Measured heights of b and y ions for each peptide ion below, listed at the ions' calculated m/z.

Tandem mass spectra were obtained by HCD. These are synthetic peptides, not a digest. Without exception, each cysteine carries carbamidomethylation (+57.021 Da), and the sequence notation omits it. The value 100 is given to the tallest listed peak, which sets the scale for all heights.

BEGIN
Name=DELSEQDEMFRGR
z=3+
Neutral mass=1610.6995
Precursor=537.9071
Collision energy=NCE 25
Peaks
245.077:42.0 b(2)
358.161:7.0 b(3)
398.200:4.0 y(6)++
445.193:2.0 b(4)
455.714:4.0 y(7)++
519.743:9.0 y(8)++
584.264:20.0 y(9)++
627.780:100.0 y(10)++
684.322:84.0 y(11)++
END

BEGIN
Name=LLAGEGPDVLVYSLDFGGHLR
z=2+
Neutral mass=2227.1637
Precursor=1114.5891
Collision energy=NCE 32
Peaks
175.119:18.0 y(1)
227.175:28.0 b(2)
288.203:10.0 y(2)
298.213:8.0 b(3)
355.234:4.0 b(4)
484.277:8.0 b(5)
539.305:17.0 y(5)
541.298:7.0 b(6)
686.373:61.0 y(6)
753.378:9.0 b(8)
801.400:28.0 y(7)
844.444:5.0 y(15)++
852.446:13.0 b(9)
872.954:8.0 y(16)++
914.484:19.0 y(8)
937.476:3.0 y(17)++
965.530:5.0 b(10)
965.987:4.0 y(18)++
1001.516:63.0 y(9)
1058.047:2.0 y(20)++
1064.599:3.0 b(11)
1164.580:100.0 y(10)
1263.648:69.0 y(11)
1376.732:69.0 y(12)
1475.801:15.0 y(13)
1542.805:3.0 b(15)
1590.828:7.0 y(14)
1687.880:22.0 y(15)
1689.873:6.0 b(16)
1744.902:26.0 y(16)
1746.895:10.0 b(17)
1873.944:3.0 y(17)
1930.966:3.0 y(18)
END

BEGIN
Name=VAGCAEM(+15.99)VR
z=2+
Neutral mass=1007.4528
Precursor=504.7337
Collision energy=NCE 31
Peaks
171.113:42.0 b(2)
175.119:7.0 y(1)
228.134:9.0 b(3)
274.187:5.0 y(2)
388.165:2.0 b(4)
391.170:20.0 y(6)++
419.681:8.0 y(7)++
421.223:9.0 y(3)
455.199:5.0 y(8)++
550.265:27.0 y(4)
621.302:66.0 y(5)
781.333:16.0 y(6)
838.355:100.0 y(7)
909.392:39.0 y(8)
END

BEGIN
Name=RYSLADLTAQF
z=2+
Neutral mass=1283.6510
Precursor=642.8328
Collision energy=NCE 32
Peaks
166.086:18.0 y(1)
294.145:16.0 y(2)
296.166:2.0 b(5)++
320.172:2.0 b(2)
353.680:4.0 b(6)++
365.182:3.0 y(3)
407.204:1.0 b(3)
410.222:5.0 b(7)++
460.745:17.0 b(8)++
496.264:1.0 b(9)++
520.288:9.0 b(4)
591.325:19.0 b(5)
706.352:100.0 b(6)
819.436:42.0 b(7)
920.484:46.0 b(8)
991.521:47.0 b(9)
1119.579:11.0 b(10)
END

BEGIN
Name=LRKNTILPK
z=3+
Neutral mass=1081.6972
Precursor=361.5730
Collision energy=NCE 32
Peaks
147.113:44.0 y(1)
244.166:100.0 y(2)
256.669:4.0 b(4)++
270.192:11.0 b(2)
307.193:7.0 b(5)++
357.250:26.0 y(3)
363.735:4.0 b(6)++
420.277:4.0 b(7)++
470.334:3.0 y(4)
512.330:15.0 b(4)
613.378:14.0 b(5)
726.462:12.0 b(6)
END

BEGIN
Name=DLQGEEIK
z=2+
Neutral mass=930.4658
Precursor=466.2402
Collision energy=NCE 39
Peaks
147.113:100.0 y(1)
229.118:35.0 b(2)
260.197:90.0 y(2)
389.239:20.0 y(3)
518.282:10.0 y(4)
575.304:75.0 y(5)
703.362:25.0 y(6)
END

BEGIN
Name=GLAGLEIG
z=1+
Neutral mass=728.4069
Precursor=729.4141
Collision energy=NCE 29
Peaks
171.113:7.0 b(2)
189.123:7.0 y(2)
242.150:27.0 b(3)
299.171:17.0 b(4)
412.255:61.0 b(5)
541.298:100.0 b(6)
559.309:8.0 y(6)
654.382:85.0 b(7)
END

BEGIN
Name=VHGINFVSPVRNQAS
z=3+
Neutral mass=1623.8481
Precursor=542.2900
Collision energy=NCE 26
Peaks
106.050:10.0 y(1)
177.087:6.0 y(2)
237.135:8.0 b(2)
294.156:2.0 b(3)
334.679:11.0 b(6)++
384.214:16.0 b(7)++
386.209:38.0 y(7)++
407.240:3.0 b(4)
427.730:27.0 b(8)++
429.725:18.0 y(8)++
476.256:1.0 b(9)++
521.283:13.0 b(5)
575.290:4.0 y(5)
603.841:1.0 b(11)++
660.862:4.0 b(12)++
666.357:6.0 y(12)++
668.352:100.0 b(6)
674.358:4.0 y(6)
724.891:26.0 b(13)++
760.410:16.0 b(14)++
767.420:23.0 b(7)
771.411:56.0 y(7)
854.452:9.0 b(8)
858.443:70.0 y(8)
957.511:1.0 y(9)
END

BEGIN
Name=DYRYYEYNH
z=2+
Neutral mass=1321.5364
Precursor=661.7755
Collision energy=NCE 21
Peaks
156.077:38.0 y(1)
270.120:8.0 y(2)
433.183:8.0 y(3)
435.199:2.0 b(3)
522.730:2.0 y(7)++
562.226:3.0 y(4)
584.241:2.0 b(8)++
604.262:100.0 y(8)++
761.325:2.0 b(5)
888.352:2.0 y(6)
890.368:11.0 b(6)
1053.431:10.0 b(7)
1167.474:28.0 b(8)
END

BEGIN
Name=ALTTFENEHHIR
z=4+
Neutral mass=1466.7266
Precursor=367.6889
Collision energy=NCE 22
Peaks
175.119:3.0 y(1)
185.128:17.0 b(2)
213.135:1.0 y(3)++
281.664:10.0 y(4)++
286.176:4.0 b(3)
288.203:7.0 y(2)
346.185:5.0 y(5)++
361.177:7.0 y(8)+++
387.224:3.0 b(4)
394.860:4.0 y(9)+++
403.207:40.0 y(6)++
425.262:14.0 y(3)
428.542:8.0 y(10)+++
467.728:40.0 y(7)++
541.262:100.0 y(8)++
562.321:10.0 y(4)
591.786:29.0 y(9)++
642.310:7.0 y(10)++
691.363:3.0 y(5)
805.406:5.0 y(6)
END

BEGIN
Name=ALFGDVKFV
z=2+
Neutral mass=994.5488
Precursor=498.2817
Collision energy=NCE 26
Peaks
118.086:8.0 y(1)
185.128:65.0 b(2)
265.155:11.0 y(2)
332.197:6.0 b(3)
389.218:2.0 b(4)
393.250:21.0 y(3)
406.221:62.0 y(7)++
462.763:6.0 y(8)++
492.318:17.0 y(4)
504.245:3.0 b(5)
603.314:5.0 b(6)
607.345:13.0 y(5)
664.366:61.0 y(6)
731.409:3.0 b(7)
811.435:100.0 y(7)
878.477:7.0 b(8)
924.519:2.0 y(8)
END

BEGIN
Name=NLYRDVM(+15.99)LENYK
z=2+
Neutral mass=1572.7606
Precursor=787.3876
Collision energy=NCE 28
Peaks
147.113:64.1 y(1)
228.134:22.5 b(2)
310.176:88.8 y(2)
407.194:23.6 y(6)++
424.219:91.0 y(3)
454.718:13.5 b(7)++
511.260:13.5 b(8)++
547.299:13.5 b(4)
553.262:29.2 y(4)
575.782:19.1 b(9)++
592.292:5.6 y(9)++
632.803:24.7 b(10)++
662.326:33.7 b(5)
666.346:28.1 y(5)
673.824:14.6 y(10)++
714.335:49.4 b(11)++
730.366:7.9 y(11)++
761.394:40.5 b(6)
813.381:9.0 y(6)
908.429:42.7 b(7)
912.450:18.0 y(7)
1021.514:44.9 b(8)
1027.476:13.5 y(8)
1150.556:100.0 b(9)
1264.599:79.8 b(10)
1427.662:40.5 b(11)
END

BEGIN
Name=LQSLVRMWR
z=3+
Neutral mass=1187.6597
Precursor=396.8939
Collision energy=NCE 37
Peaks
175.119:100.0 y(1)
242.150:8.0 b(2)
324.674:8.0 y(4)++
329.182:6.0 b(3)
361.198:23.0 y(2)
374.208:17.0 y(5)++
430.750:11.0 y(6)++
474.266:98.0 y(7)++
492.239:48.0 y(3)
538.295:56.0 y(8)++
648.340:3.0 y(4)
747.408:4.0 y(5)
947.524:2.0 y(7)
END